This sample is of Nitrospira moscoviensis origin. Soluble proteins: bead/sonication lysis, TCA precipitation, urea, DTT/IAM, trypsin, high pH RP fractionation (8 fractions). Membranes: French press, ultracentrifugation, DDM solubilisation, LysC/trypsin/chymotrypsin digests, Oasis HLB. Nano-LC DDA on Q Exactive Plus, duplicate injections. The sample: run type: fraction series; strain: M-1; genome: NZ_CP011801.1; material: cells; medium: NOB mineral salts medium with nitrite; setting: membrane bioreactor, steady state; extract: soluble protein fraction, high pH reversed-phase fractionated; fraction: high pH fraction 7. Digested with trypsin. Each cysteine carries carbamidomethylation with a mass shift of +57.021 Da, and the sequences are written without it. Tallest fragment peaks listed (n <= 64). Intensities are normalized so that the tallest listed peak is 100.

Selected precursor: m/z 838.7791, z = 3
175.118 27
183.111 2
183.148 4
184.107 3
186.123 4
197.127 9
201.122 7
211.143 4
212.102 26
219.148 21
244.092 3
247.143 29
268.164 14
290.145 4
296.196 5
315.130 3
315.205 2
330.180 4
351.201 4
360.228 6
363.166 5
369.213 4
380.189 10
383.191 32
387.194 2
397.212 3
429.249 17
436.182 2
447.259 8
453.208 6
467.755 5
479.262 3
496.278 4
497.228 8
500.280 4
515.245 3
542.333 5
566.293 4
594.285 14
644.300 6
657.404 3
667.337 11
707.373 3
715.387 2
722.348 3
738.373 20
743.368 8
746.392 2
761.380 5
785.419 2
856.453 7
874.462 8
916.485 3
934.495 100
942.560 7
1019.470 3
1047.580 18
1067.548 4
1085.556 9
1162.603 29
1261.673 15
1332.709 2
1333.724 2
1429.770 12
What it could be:
#1 FVISIADGAPNPAVDLPVATLYDR - firm, 99%
Modified residues: none; Monoisotopic mass: 2513.3166 Da; Precursor error: -0.4 ppm; Share of listed intensity explained: 86%; Stretches of unproven order: F1-V2, I5-G8, P10-N11, P17-V18
Assignments:
175.118 27 y(1)
183.111 2 internal-IS-H2O
183.148 4 internal-LP-CO
184.107 3 internal-PN-CO
186.123 4 unassigned
197.127 9 internal-PV
201.122 7 internal-IS
211.143 4 internal-LP
212.102 26 internal-PN
219.148 21 a(2)
244.092 3 internal-ADG
247.143 29 b(2)
268.164 14 internal-PAV
290.145 4 y(2)
296.196 5 unassigned
315.130 3 internal-ADGA
315.205 2 unassigned
330.180 4 unassigned
351.201 4 unassigned
360.228 6 b(3)
363.166 5 unassigned
369.213 4 internal-PVAT
380.189 10 internal-APNP
383.191 32 internal-PAVD
387.194 2 unassigned
397.212 3 unassigned
429.249 17 b(4)-H2O
436.182 2 y(3)-NH3
447.259 8 b(4)
453.208 6 y(3)
467.755 5 y(8)++
479.262 3 internal-PNPAV
496.278 4 internal-PAVDL
497.228 8 unassigned
500.280 4 unassigned
515.245 3 unassigned
542.333 5 b(5)-H2O
566.293 4 y(4)
594.285 14 internal-PNPAVD
644.300 6 unassigned
657.404 3 unassigned
667.337 11 y(5)
707.373 3 unassigned
715.387 2 y(13)++
722.348 3 unassigned
738.373 20 y(6)
743.368 8 unassigned
746.392 2 unassigned
761.380 5 unassigned
785.419 2 b(8)-H2O
856.453 7 y(16)++
874.462 8 b(9)
916.485 3 y(8)-H2O
934.495 100 y(8)
942.560 7 unassigned
1019.470 3 unassigned
1047.580 18 y(9)
1067.548 4 b(11)-H2O
1085.556 9 b(11)
1162.603 29 y(10)
1261.673 15 y(11)
1332.709 2 y(12)
1333.724 2 unassigned
1429.770 12 y(13)